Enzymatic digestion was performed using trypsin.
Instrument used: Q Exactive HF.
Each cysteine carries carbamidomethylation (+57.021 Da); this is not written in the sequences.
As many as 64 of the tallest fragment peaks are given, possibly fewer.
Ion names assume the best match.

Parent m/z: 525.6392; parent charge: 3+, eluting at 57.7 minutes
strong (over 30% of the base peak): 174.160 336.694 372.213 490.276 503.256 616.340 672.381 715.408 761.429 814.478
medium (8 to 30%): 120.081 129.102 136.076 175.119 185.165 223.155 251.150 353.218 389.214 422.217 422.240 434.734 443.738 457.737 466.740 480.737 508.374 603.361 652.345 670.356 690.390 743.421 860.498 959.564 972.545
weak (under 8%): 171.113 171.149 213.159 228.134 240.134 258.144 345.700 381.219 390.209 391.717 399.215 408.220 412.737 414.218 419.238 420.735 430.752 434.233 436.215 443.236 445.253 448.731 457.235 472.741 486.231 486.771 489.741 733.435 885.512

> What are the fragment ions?
171.113 is int(AV); 175.119 is y1+; 185.165 is int(VI-CO); 213.159 is int(VI); 223.155 is a2+; 228.134 is int(IN); 240.134 is int(PAA); 251.150 is b2+; 258.144 is int(SAV); 336.694 is b7-H2O++; 345.700 is b7++; 353.218 is int(LPAA); 372.213 is b8-H2O++; 381.219 is b8++; 389.214 is y3+; 419.238 is b4+; 430.752 is b9++; 486.231 is y4-NH3+; 486.771 is y9++; 490.276 is b5+; 503.256 is y4+; 603.361 is b6+; 616.340 is y5+; 672.381 is b7-H2O+; 690.390 is b7+; 715.408 is y6+; 733.435 is a8+; 743.421 is b8-H2O+; 761.429 is b8+; 814.478 is y7+; 860.498 is b9+; 885.512 is y8+; 959.564 is b10+; 972.545 is y9+

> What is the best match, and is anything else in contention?
HLPAAISAVVINVDR - very high